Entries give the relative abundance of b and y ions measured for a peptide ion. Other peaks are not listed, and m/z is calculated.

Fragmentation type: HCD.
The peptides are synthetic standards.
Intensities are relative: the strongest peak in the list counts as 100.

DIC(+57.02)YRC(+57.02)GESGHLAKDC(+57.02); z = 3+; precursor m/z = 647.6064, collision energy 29
179.048=100.00 y1+
229.118=28.74 b2+
294.075=34.99 y2+
372.179=55.62 y6++
389.149=15.16 b3+
400.690=16.71 y7++
422.170=35.16 y3+
444.206=47.51 y8++
463.186=2.58 b7++
493.208=69.24 y4+
508.727=7.30 y9++
527.708=1.78 b8++
537.238=2.44 y10++
571.224=1.66 b9++
606.292=65.87 y5+
617.253=11.27 y11++
668.264=58.40 b11++
695.304=14.33 y12++
708.313=5.62 b5+
724.806=19.73 b12++
743.350=11.08 y6+
760.324=13.88 b13++
776.835=33.35 y13++
800.372=8.18 y7+
824.372=12.43 b14++
856.851=90.04 y14++
868.344=2.47 b6+
881.885=29.42 b15++
887.404=12.90 y8+
925.365=3.15 b7+
1016.447=2.99 y9+
1054.408=17.71 b8+
1141.440=7.31 b9+
1198.462=27.86 b10+
1335.521=2.29 b11+
1448.604=1.13 b12+

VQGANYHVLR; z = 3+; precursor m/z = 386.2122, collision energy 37
175.119=96.78 y1+
228.134=9.30 b2+
262.669=43.24 y4++
285.156=5.91 b3+
288.203=54.30 y2+
344.200=6.20 y5++
387.271=97.17 y3+
401.222=4.99 y6++
436.741=4.80 y7++
524.330=100.00 y4+
687.394=40.41 y5+
801.437=21.08 y6+
872.474=10.44 y7+
929.495=6.19 y8+

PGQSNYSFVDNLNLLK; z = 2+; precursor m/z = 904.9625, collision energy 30
147.113=48.93 y1+
155.081=10.71 b2+
260.197=47.56 y2+
283.140=78.71 b3+
370.172=31.49 b4+
373.281=21.59 y3+
484.215=24.23 b5+
487.324=30.88 y4+
600.408=11.96 y5+
647.278=34.55 b6+
714.451=38.21 y6+
734.310=13.51 b7+
829.478=43.92 y7+
881.379=19.24 b8+
928.546=38.60 y8+
980.447=24.82 b9+
1075.615=48.14 y9+
1095.474=19.87 b10+
1162.647=100.00 y10+
1209.517=15.31 b11+
1322.601=4.16 b12+
1325.710=39.14 y11+
1436.644=9.65 b13+
1439.753=17.37 y12+
1526.785=24.24 y13+

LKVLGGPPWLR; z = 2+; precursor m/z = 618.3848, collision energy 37
175.119=15.97 y1+
242.186=40.21 b2+
288.203=3.03 y2+
334.698=2.59 y5++
341.255=36.08 b3+
454.339=3.40 b4+
561.843=5.18 y10++
571.335=3.52 y4+
668.388=16.49 y5+
725.409=18.62 y6+
782.431=89.36 y7+
895.515=100.00 y8+
994.583=87.99 y9+

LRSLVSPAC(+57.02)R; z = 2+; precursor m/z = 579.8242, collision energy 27
175.119=52.20 y1+
270.192=38.96 b2+
357.224=9.47 b3+
470.309=4.77 b4+
492.768=3.81 b9++
503.239=24.29 y4+
569.377=26.49 b5+
590.271=57.52 y5+
656.409=38.01 b6+
689.340=28.42 y6+
802.424=29.71 y7+
824.499=30.47 b8+
889.456=100.00 y8+
984.530=32.40 b9+

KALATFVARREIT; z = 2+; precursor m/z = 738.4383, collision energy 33
120.066=7.24 y1+
200.139=13.69 b2+
313.223=14.65 b3+
384.261=18.95 b4+
485.308=3.91 b5+
496.288=5.13 y8++
518.293=9.23 y4+
546.812=6.83 y9++
557.846=20.16 b10++
582.330=9.28 y10++
622.367=100.00 b11++
632.377=7.73 b6+
638.872=15.72 y11++
674.391=14.99 y12++
674.394=14.99 y5+
678.909=36.66 b12++
731.445=8.72 b7+
745.432=4.10 y6+
802.482=5.05 b8+
844.500=4.18 y7+
991.568=3.49 y8+
1092.616=5.58 y9+
1163.653=5.82 y10+